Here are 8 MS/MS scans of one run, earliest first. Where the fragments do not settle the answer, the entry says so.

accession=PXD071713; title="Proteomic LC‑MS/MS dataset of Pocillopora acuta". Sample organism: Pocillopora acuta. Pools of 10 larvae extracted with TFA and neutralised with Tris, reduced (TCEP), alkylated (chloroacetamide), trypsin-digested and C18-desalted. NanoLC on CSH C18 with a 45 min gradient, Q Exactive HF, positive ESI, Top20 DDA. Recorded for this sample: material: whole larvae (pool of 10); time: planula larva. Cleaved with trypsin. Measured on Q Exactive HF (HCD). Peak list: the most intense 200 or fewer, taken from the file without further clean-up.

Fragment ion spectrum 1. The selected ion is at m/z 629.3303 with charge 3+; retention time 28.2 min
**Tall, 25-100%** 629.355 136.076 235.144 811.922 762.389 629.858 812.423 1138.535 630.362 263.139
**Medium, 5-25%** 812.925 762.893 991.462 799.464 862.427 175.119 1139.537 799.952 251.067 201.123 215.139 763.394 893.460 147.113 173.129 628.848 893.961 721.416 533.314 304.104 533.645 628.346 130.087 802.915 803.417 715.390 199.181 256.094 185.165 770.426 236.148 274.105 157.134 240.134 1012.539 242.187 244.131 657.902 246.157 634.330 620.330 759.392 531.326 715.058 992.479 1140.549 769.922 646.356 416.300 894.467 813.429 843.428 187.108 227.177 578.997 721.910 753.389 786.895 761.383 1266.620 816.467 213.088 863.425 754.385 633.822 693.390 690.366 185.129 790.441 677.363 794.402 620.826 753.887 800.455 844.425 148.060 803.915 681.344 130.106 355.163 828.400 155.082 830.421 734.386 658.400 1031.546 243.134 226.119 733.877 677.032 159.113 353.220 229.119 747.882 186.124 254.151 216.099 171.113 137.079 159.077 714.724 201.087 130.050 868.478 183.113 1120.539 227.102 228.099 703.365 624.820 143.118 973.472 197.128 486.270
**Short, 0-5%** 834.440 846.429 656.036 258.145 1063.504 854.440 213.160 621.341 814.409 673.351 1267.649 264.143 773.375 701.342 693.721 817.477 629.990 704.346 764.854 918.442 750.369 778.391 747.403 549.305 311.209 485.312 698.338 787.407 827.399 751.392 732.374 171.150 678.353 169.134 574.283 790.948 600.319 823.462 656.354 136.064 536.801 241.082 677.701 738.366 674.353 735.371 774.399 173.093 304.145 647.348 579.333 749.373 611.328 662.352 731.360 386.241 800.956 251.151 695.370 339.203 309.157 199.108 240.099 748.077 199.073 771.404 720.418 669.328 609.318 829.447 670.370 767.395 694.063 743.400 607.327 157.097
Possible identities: {"VYVGSLKFETDDDRLK at M+1": "99%"}
Cleavages seen: 14 of 15
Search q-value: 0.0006
Precursor neutral mass: 1884.969 Da (M+1 peak)
Fragment assignments: 147.113 (y1); 416.300 (y3); 531.326 (y4); 646.356 (y5); 761.383 (y6); 862.427 (y7); 991.462 (y8); 1138.535 (y9); 1266.620 (y10); 633.822 (y10++); 690.366 (y11++); 733.877 (y12++); 762.389 (y13++); 811.922 (y14++); 893.460 (y15++); 263.139 (b2); 620.330 (b11++); 130.087 (y1-NH3); 242.187 (y2-H2O); 973.472 (y8-H2O); 1120.539 (y9-H2O); 624.820 (y10-H2O++); 681.344 (y11-H2O++); 753.389 (y13-H2O++); 802.915 (y14-H2O++); 669.328 (b12-NH3++); 235.144 (a2); 157.097 (internal VG); 173.129 (internal SL-CO); 183.113 (internal SL-H2O); 201.123 (internal SL); 226.119 (internal VGS-H2O); 240.134 (internal GSL-H2O); 244.131 (internal VGS); 258.145 (internal GSL); 386.241 (internal GSLK); 136.076 (imm. Y); 137.079 (imm. Y iso1); 236.148 (a2 iso1); 264.143 (b2 iso1); 620.826 (b11++ iso1); 753.887 (y13-H2O++ iso1); 754.385 (y13-H2O++ iso2); 762.893 (y13++ iso1); 763.394 (y13++ iso2); 803.417 (y14-H2O++ iso1); 803.915 (y14-H2O++ iso2); 812.423 (y14++ iso1); 812.925 (y14++ iso2); 813.429 (y14++ iso3); 863.425 (y7 iso1); 893.961 (y15++ iso1); 894.467 (y15++ iso2); 1139.537 (y9 iso1); 1140.549 (y9 iso2)

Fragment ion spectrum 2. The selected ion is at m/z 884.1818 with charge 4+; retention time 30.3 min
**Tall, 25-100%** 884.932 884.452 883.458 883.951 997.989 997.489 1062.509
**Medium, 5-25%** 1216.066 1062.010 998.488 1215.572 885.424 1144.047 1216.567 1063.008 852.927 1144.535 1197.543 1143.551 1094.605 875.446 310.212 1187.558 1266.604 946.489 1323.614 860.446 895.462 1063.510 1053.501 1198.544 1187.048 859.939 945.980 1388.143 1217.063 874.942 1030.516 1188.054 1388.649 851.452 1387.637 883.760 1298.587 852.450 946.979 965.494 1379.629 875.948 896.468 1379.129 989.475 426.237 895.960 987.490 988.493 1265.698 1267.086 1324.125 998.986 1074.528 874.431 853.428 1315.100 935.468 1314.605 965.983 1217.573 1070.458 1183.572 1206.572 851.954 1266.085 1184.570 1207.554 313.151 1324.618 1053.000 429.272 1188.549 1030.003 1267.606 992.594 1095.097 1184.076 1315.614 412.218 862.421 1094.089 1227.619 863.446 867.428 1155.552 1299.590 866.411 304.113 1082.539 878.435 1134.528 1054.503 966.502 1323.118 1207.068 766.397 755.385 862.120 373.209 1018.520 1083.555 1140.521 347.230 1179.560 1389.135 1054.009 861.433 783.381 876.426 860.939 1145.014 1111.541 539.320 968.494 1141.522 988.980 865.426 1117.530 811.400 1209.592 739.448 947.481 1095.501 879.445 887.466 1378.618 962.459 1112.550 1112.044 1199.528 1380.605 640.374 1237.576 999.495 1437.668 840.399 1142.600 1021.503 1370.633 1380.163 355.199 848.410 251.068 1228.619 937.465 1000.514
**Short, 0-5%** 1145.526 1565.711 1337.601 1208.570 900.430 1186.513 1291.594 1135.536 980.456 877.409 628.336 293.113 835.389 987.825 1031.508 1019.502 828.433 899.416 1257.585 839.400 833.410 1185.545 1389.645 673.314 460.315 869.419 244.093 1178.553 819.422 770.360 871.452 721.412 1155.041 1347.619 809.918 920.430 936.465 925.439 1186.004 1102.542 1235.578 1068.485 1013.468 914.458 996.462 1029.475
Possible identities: {"LTITGATVENTGSYECTATNTHGTDM[+15.9949]GLSKLTVK at M+3": "85%", "anything else": "15%"}
Precursor neutral mass: 3532.698 Da (M+3 peak)
Fragment assignments: 347.230 (y3); 460.315 (y4); 992.594 (y9); 1265.698 (y12); 859.939 (y16++); 895.462 (y17++); 945.980 (y18++); 997.489 (y19++); 1062.010 (y20++); 1143.551 (y21++); 1187.048 (y22++); 1215.572 (y23++); 1266.085 (y24++); 1323.118 (y25++); 1387.637 (y26++); 925.439 (y26+++); 1068.485 (y31+++); 429.272 (b4); 1000.514 (b10); 937.465 (y18-NH3++); 965.494 (y19-CH4SO++); 988.980 (y19-NH3++); 1053.000 (y20-H2O++); 1053.501 (y20-NH3++); 1111.541 (y21-CH4SO++); 1134.528 (y21-H2O++); 1178.553 (y22-NH3++); 1183.572 (y23-CH4SO++); 1206.572 (y23-H2O++); 1257.585 (y24-NH3++); 1314.605 (y25-NH3++); 1378.618 (y26-H2O++); 310.212 (b3-H2O); 539.320 (b6-H2O); 640.374 (b7-H2O); 739.448 (b8-H2O); 1227.619 (b13-H2O); 867.428 (precursor-CH4SO++++); 373.209 (internal TITG); 860.446 (y16++ iso1); 895.960 (y17++ iso1); 896.468 (y17++ iso2); 946.489 (y18++ iso1); 989.475 (y19-NH3++ iso1); 997.989 (y19++ iso1); 998.488 (y19++ iso2); 998.986 (y19++ iso3); 1054.009 (y20-NH3++ iso1); 1054.503 (y20-NH3++ iso2); 1062.509 (y20++ iso1); 1063.008 (y20++ iso2); 1063.510 (y20++ iso3); 1112.044 (y21-CH4SO++ iso1); 1112.550 (y21-CH4SO++ iso2); 1144.047 (y21++ iso1); 1184.076 (y23-CH4SO++ iso1); 1184.570 (y23-CH4SO++ iso2); 1187.558 (y22++ iso1); 1188.054 (y22++ iso2); 1188.549 (y22++ iso3); 1207.068 (y23-H2O++ iso1); 1216.066 (y23++ iso1); 1216.567 (y23++ iso2); 1217.063 (y23++ iso3); 1228.619 (b13-H2O iso1); 1315.100 (y25-NH3++ iso1); 1323.614 (y25++ iso1); 1324.125 (y25++ iso2); 1324.618 (y25++ iso3); 1379.129 (y26-H2O++ iso1); 1379.629 (y26-H2O++ iso2); 1388.143 (y26++ iso1); 1388.649 (y26++ iso2)

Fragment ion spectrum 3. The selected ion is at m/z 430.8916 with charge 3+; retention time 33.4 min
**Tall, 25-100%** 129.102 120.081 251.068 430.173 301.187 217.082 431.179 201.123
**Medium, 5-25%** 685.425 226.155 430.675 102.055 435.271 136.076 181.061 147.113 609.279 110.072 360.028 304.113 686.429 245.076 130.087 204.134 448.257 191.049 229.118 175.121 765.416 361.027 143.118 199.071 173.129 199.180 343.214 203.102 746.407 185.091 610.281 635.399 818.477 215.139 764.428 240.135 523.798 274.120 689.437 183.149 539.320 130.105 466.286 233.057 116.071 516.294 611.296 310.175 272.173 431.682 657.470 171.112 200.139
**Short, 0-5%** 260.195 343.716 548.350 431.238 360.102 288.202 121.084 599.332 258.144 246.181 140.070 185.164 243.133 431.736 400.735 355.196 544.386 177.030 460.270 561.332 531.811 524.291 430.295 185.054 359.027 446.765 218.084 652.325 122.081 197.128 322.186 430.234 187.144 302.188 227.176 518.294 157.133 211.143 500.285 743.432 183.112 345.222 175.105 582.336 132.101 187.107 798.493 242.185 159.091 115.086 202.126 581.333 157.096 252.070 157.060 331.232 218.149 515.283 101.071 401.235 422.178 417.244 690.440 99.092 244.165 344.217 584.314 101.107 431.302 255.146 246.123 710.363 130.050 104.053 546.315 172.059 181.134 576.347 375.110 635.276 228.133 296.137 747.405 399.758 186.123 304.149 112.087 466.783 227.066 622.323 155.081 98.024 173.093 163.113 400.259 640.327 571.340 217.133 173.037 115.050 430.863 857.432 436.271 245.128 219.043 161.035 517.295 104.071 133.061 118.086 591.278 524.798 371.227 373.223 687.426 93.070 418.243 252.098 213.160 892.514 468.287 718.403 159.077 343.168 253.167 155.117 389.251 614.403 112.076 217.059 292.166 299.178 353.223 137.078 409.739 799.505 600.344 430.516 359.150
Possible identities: {"DCSWIPKELAK at M+1": "55%", "anything else": "45%"}
Precursor neutral mass: 1289.653 Da (M+1 peak)
Fragment assignments: 147.113 (y1); 218.149 (y2); 331.232 (y3); 460.270 (y4); 685.425 (y6); 343.214 (y6++); 798.493 (y7); 399.758 (y7++); 219.043 (b2); 129.102 (y1-H2O); 130.087 (y1-NH3); 200.139 (y2-H2O); 201.123 (y2-NH3); 571.340 (y5-NH3); 191.049 (a2); 101.107 (imm. K); 102.055 (imm. E); 159.091 (imm. W); 130.105 (y1-H2O iso1); 202.126 (y2-NH3 iso1); 343.716 (y6++ iso1); 344.217 (y6++ iso2); 400.259 (y7++ iso1); 686.429 (y6 iso1)

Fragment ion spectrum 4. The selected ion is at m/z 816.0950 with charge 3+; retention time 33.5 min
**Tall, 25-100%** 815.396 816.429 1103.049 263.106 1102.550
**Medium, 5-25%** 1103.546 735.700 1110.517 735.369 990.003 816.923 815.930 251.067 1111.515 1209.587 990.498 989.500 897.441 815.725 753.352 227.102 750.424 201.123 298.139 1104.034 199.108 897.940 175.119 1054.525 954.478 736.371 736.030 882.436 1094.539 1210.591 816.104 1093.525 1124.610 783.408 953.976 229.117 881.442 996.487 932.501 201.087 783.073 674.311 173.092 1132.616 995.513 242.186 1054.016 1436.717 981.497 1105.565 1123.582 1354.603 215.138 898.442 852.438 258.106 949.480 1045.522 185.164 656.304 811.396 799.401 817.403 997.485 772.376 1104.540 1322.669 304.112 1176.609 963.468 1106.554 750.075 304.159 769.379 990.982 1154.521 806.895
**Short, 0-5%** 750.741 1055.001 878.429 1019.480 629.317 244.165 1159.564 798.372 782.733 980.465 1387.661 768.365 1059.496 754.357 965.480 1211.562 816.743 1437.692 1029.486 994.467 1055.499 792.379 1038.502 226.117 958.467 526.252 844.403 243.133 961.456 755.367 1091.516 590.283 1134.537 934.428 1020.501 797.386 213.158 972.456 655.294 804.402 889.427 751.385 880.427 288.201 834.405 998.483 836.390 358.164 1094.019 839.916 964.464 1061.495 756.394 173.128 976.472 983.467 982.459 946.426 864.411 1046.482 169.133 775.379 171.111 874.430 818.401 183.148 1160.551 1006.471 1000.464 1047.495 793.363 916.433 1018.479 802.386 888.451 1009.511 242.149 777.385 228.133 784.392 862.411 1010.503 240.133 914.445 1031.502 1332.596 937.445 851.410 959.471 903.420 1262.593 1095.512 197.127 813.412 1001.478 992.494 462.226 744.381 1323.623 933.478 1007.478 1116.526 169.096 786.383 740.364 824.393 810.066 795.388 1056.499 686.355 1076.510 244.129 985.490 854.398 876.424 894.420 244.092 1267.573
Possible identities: {"KLPEAIDELNLVNDKYQSAER at M+1": "99%"}
Cleavages seen: 17 of 20
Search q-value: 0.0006
Precursor neutral mass: 2445.263 Da (M+1 peak)
Fragment assignments: 175.119 (y1); 304.159 (y2); 462.226 (y4); 590.283 (y5); 753.352 (y6); 881.442 (y7); 996.487 (y8); 1110.517 (y9); 1209.587 (y10); 1322.669 (y11); 1436.717 (y12); 839.916 (y14++); 897.441 (y15++); 953.976 (y16++); 989.500 (y17++); 1054.016 (y18++); 1102.550 (y19++); 735.369 (y19+++); 242.186 (b2); 1123.582 (b10); 864.411 (y7-NH3); 1045.522 (y18-NH3++); 1093.525 (y19-H2O++); 1106.554 (b10-NH3); 298.139 (internal PEA); 358.164 (internal IDE); 526.252 (internal PEAID); 655.294 (internal PEAIDE); 735.700 (y19+++ iso1); 736.030 (y19+++ iso2); 736.371 (y19+++ iso3); 754.357 (y6 iso1); 755.367 (y6 iso2); 897.940 (y15++ iso1); 898.442 (y15++ iso2); 954.478 (y16++ iso1); 990.003 (y17++ iso1); 990.498 (y17++ iso2); 997.485 (y8 iso1); 998.483 (y8 iso2); 1054.525 (y18++ iso1); 1094.019 (y19-H2O++ iso1); 1103.049 (y19++ iso1); 1103.546 (y19++ iso2); 1111.515 (y9 iso1); 1210.591 (y10 iso1)

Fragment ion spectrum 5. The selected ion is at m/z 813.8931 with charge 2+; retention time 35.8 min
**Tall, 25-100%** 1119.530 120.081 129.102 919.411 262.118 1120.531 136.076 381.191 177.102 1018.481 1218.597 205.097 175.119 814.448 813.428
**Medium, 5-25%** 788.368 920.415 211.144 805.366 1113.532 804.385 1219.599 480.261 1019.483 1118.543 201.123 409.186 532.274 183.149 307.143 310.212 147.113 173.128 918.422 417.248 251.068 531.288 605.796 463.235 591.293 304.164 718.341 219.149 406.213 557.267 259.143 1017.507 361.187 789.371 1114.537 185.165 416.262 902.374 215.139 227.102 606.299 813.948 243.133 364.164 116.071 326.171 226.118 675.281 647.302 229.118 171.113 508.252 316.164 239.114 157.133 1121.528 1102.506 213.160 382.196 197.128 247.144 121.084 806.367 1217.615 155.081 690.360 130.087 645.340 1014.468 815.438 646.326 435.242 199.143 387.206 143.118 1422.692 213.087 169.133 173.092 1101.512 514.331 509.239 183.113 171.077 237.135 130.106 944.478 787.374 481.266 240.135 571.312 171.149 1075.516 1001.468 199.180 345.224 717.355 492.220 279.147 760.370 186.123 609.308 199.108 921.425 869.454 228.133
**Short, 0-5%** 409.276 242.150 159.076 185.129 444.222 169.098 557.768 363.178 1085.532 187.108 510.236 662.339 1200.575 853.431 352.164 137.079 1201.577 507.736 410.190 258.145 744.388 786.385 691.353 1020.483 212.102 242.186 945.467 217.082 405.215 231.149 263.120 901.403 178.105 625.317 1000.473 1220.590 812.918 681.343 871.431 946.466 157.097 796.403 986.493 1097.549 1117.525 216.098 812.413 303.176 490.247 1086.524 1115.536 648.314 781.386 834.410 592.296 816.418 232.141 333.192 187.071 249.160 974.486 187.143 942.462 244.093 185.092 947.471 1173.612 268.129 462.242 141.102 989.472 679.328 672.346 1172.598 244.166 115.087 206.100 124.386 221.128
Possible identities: {"GFGFVTVNSADDIQ[Deamidated]R": "98%"}
Precursor error: +1.9 ppm
Cleavages seen: 13 of 14
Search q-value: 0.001
Precursor neutral mass: 1625.772 Da
Fragment assignments: 175.119 (y1); 304.164 (y2); 417.248 (y3); 532.274 (y4); 647.302 (y5); 718.341 (y6); 805.366 (y7); 919.411 (y8); 1018.481 (y9); 1119.530 (y10); 1218.597 (y11); 1422.692 (y13); 205.097 (b2); 262.118 (b3); 409.186 (b4); 508.252 (b5); 609.308 (b6); 901.403 (y8-H2O); 902.374 (y8-NH3); 1000.473 (y9-H2O); 1001.468 (y9-NH3); 1101.512 (y10-H2O); 1102.506 (y10-NH3); 1200.575 (y11-H2O); 490.247 (b5-H2O); 591.293 (b6-H2O); 690.360 (b7-H2O); 177.102 (a2); 381.191 (a4); 480.261 (a5); 159.076 (internal SA); 173.128 (internal VT-CO); 183.113 (internal VT-H2O); 187.071 (internal AD); 201.123 (internal VT); 215.139 (internal IQ[Deamidated]-CO); 219.149 (internal FV-CO); 229.118 (internal DI); 243.133 (internal IQ[Deamidated]); 247.144 (internal FV); 352.164 (internal FGF); 405.215 (internal GFVT); 120.081 (imm. F); 121.084 (imm. F iso1); 178.105 (a2 iso1); 206.100 (b2 iso1); 263.120 (b3 iso1); 382.196 (a4 iso1); 410.190 (b4 iso1); 481.266 (a5 iso1); 592.296 (b6-H2O iso1); 806.367 (y7 iso1); 920.415 (y8 iso1); 921.425 (y8 iso2); 1019.483 (y9 iso1); 1020.483 (y9 iso2); 1120.531 (y10 iso1); 1121.528 (y10 iso2); 1201.577 (y11-H2O iso1); 1219.599 (y11 iso1)

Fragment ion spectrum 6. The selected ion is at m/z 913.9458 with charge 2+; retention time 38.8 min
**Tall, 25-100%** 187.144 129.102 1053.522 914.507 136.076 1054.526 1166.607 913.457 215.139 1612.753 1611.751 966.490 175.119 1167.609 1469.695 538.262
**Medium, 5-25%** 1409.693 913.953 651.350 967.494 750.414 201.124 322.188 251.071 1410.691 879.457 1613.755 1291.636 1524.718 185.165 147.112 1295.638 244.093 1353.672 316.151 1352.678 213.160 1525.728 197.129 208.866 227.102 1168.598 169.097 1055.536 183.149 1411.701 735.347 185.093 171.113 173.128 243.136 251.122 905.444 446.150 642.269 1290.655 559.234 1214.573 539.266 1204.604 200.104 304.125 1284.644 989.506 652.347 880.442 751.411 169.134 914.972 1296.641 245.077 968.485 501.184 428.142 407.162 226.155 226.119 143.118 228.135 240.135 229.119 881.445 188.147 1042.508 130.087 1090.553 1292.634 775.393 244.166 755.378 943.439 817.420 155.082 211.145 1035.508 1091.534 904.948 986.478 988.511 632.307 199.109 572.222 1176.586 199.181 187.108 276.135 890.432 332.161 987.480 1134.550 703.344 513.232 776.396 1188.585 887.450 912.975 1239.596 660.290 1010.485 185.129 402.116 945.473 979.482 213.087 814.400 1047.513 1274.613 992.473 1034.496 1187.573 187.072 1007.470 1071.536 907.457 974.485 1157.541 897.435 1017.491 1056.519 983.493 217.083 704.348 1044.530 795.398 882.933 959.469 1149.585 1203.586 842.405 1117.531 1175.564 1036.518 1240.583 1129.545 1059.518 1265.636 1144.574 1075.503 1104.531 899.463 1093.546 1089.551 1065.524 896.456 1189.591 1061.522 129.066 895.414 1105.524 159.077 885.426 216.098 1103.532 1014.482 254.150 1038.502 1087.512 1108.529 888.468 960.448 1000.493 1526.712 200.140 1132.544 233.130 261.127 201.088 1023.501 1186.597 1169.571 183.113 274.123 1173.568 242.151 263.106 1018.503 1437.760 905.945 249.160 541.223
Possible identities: {"TISDGGELSSEVISEFR at M+1": "99%"}
Cleavages seen: 14 of 16
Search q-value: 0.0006
Precursor neutral mass: 1825.877 Da (M+1 peak)
Fragment assignments: 175.119 (y1); 322.188 (y2); 538.262 (y4); 651.350 (y5); 750.414 (y6); 879.457 (y7); 966.490 (y8); 1053.522 (y9); 1166.607 (y10); 1295.638 (y11); 1352.678 (y12); 1409.693 (y13); 1524.718 (y14); 1611.751 (y15); 215.139 (b2); 660.290 (b7); 1035.508 (y9-H2O); 1149.585 (y10-NH3); 197.129 (b2-H2O); 513.232 (b6-H2O); 642.269 (b7-H2O); 1157.541 (b12-H2O); 187.144 (a2); 159.077 (internal GE-CO); 173.128 (internal IS-CO); 183.113 (internal IS-H2O); 185.165 (internal VI-CO); 187.072 (internal GE); 201.124 (internal IS); 213.160 (internal VI); 217.083 (internal SE); 229.119 (internal EV); 243.136 (internal EL); 244.093 (internal GGE); 316.151 (internal ISD); 188.147 (a2 iso1); 539.266 (y4 iso1); 751.411 (y6 iso1); 967.494 (y8 iso1); 1036.518 (y9-H2O iso1); 1054.526 (y9 iso1); 1055.536 (y9 iso2); 1167.609 (y10 iso1); 1296.641 (y11 iso1); 1353.672 (y12 iso1); 1410.691 (y13 iso1); 1411.701 (y13 iso2); 1525.728 (y14 iso1); 1612.753 (y15 iso1); 1613.755 (y15 iso2)

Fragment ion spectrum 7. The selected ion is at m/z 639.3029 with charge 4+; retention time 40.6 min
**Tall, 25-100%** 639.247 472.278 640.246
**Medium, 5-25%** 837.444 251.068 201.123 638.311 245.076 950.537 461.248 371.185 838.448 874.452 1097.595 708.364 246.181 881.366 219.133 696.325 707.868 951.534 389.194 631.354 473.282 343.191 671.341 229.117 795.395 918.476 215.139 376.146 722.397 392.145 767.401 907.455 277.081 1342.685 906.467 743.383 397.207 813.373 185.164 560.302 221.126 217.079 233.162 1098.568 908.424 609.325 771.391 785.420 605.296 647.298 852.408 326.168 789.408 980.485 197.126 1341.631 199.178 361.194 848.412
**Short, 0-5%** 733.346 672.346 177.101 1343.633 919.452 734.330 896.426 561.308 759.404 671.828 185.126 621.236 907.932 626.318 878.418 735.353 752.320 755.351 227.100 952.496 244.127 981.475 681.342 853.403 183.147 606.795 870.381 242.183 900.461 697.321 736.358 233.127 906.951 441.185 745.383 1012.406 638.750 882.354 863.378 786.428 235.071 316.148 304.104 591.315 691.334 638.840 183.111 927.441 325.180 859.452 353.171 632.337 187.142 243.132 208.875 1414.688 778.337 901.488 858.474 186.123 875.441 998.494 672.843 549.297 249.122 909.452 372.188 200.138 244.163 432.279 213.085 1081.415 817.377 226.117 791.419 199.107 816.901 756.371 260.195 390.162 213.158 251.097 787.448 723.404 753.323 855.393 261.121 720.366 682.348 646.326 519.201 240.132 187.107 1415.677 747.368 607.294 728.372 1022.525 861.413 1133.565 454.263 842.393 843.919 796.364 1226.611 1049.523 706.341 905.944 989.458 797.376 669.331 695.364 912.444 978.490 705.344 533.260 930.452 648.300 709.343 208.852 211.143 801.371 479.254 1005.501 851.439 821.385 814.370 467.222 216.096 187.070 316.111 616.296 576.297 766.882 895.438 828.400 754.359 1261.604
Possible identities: {"SM[Oxidation]KPYEEMSIDEFLDLHPEVK at M+1": "95%"}
Cleavages seen: 12 of 20
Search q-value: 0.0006
Precursor neutral mass: 2553.182 Da (M+1 peak)
Fragment assignments: 246.181 (y2); 472.278 (y4); 609.325 (y5); 837.444 (y7); 950.537 (y8); 1097.595 (y9); 549.297 (y9++); 1226.611 (y10); 671.341 (y11++); 771.391 (y13++); 235.071 (b2); 752.320 (b6); 881.366 (b7); 441.185 (b7++); 1012.406 (b8); 454.263 (y4-H2O); 591.315 (y5-H2O); 605.296 (y10-NH3++); 828.400 (y14-NH3++); 734.330 (b6-H2O); 1081.415 (b9-H2O); 316.148 (internal SID); 326.168 (internal PEV); 390.162 (internal PYE); 392.145 (internal DEF); 473.282 (y4 iso1); 753.323 (b6 iso1); 838.448 (y7 iso1); 951.534 (y8 iso1)

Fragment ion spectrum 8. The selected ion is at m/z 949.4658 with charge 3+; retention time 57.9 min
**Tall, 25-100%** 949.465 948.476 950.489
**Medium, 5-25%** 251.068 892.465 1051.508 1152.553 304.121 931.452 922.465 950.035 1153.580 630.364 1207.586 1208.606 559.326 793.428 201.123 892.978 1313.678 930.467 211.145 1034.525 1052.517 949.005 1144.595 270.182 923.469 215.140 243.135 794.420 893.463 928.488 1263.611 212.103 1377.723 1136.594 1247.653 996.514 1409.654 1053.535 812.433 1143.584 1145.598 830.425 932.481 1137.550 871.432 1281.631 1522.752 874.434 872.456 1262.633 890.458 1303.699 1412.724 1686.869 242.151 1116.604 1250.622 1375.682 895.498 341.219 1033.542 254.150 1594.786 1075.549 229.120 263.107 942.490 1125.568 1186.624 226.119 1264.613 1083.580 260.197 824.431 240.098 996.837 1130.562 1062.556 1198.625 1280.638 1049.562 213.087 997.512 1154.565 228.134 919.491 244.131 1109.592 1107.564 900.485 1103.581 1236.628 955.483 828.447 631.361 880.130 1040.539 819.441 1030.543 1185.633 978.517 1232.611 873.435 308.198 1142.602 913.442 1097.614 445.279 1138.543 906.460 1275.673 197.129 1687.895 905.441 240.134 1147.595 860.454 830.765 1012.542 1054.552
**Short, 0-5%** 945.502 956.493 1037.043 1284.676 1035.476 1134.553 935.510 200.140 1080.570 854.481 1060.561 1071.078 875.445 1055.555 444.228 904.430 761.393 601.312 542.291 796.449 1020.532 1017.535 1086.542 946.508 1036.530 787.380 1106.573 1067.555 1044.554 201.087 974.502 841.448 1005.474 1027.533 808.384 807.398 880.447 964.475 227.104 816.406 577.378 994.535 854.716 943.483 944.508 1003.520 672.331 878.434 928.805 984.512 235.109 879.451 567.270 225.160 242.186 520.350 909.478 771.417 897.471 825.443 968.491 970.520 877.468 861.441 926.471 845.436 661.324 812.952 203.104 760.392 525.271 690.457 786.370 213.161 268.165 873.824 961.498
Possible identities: {"GVLACLDGYMNIALEQTEEYANGQLK at M+3": "85%", "anything else": "15%"}
Precursor neutral mass: 2845.376 Da (M+3 peak)
Fragment assignments: 260.197 (y2); 445.279 (y4); 559.326 (y5); 630.364 (y6); 793.428 (y7); 922.465 (y8); 1051.508 (y9); 1152.553 (y10); 1409.654 (y12); 1522.752 (y13); 270.182 (b3); 341.219 (b4); 444.228 (b5); 672.331 (b7); 542.291 (y5-NH3); 905.441 (y8-NH3); 1134.553 (y10-H2O); 242.186 (a3); 631.361 (y6 iso1); 923.469 (y8 iso1); 1052.517 (y9 iso1)